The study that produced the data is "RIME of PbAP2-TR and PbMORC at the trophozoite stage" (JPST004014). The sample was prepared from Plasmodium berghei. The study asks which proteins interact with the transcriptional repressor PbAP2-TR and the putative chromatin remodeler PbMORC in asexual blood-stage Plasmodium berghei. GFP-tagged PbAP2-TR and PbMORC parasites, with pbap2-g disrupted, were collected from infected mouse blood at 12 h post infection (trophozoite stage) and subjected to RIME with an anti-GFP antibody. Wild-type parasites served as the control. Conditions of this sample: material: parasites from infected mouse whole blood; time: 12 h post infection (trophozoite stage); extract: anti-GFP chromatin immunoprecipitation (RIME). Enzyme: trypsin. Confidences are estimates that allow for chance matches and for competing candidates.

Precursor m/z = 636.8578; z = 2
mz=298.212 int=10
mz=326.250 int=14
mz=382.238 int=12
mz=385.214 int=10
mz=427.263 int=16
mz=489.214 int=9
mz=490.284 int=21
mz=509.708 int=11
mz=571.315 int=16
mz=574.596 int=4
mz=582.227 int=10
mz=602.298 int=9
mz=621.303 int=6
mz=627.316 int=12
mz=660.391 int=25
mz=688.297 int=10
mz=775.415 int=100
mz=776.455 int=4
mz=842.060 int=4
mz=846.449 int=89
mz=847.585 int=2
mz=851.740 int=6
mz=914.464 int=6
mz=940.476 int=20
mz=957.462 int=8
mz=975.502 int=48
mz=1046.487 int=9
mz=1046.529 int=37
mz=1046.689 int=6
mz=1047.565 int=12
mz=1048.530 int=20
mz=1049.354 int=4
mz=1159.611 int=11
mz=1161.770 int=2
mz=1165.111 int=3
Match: ILAEADGIMIAR
Estimated confidence: near certain, 99%
PTMs: none
Elemental formula: C55H97N15O17S
Error: +8.1 ppm
Source protein: Pyruvate kinase (PBK173_000291300, A0A0Y9XVA3)
Measured neutral mass: 1271.701 Da
Peak annotations: [(490.284, "y4"), (660.391, "y6"), (775.415, "y7"), (846.449, "y8"), (975.502, "y9"), (1046.529, "y10"), (1159.611, "y11"), (298.212, "b3"), (427.263, "b4"), (914.464, "b9"), (571.315, "y11-H2O^2")]